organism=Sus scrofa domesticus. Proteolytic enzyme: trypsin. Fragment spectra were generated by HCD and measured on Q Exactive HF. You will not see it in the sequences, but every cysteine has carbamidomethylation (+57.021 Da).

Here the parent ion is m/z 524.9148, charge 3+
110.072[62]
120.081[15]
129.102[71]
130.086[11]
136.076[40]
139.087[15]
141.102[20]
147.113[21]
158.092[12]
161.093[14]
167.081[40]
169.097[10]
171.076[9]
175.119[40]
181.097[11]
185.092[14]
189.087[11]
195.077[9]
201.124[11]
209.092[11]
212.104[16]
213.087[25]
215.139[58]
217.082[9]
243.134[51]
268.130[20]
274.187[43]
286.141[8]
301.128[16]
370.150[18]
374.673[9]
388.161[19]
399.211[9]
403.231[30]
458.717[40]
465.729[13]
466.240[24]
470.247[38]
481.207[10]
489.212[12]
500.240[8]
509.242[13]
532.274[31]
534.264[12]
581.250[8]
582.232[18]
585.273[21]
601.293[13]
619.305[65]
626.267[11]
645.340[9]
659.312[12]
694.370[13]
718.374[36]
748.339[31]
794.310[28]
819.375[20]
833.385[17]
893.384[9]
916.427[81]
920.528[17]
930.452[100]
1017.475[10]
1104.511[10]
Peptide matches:
1. LEEPSTPAYDAHSR	confident, 99%
Precursor mass error: +0.6 ppm
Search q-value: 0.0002
Peak labels:
110.072[62] imm. H
120.081[15] ?
129.102[71] ?
130.086[11] ?
136.076[40] imm. Y
139.087[15] ?
141.102[20] ?
147.113[21] ?
158.092[12] y1-NH3
161.093[14] ?
167.081[40] ?
169.097[10] ?
171.076[9] ?
175.119[40] y1
181.097[11] ?
185.092[14] ?
189.087[11] ?
195.077[9] ?
201.124[11] ?
209.092[11] ?
212.104[16] ?
213.087[25] ?
215.139[58] a2
217.082[9] ?
243.134[51] b2
268.130[20] int(PST-H2O)
274.187[43] ?
286.141[8] int(PST)
301.128[16] ?
370.150[18] ?
374.673[9] y6^2+
388.161[19] ?
399.211[9] y3
403.231[30] ?
458.717[40] y8^2+
465.729[13] ?
466.240[24] ?
470.247[38] y4
481.207[10] ?
489.212[12] ?
500.240[8] y9-H2O^2+
509.242[13] y9^2+
532.274[31] ?
534.264[12] ?
581.250[8] ?
582.232[18] ?
585.273[21] y5
601.293[13] ?
619.305[65] ?
626.267[11] ?
645.340[9] ?
659.312[12] ?
694.370[13] ?
718.374[36] ?
748.339[31] y6
794.310[28] ?
819.375[20] y7
833.385[17] ?
893.384[9] ?
916.427[81] y8
920.528[17] ?
930.452[100] ?
1017.475[10] y9
1104.511[10] y10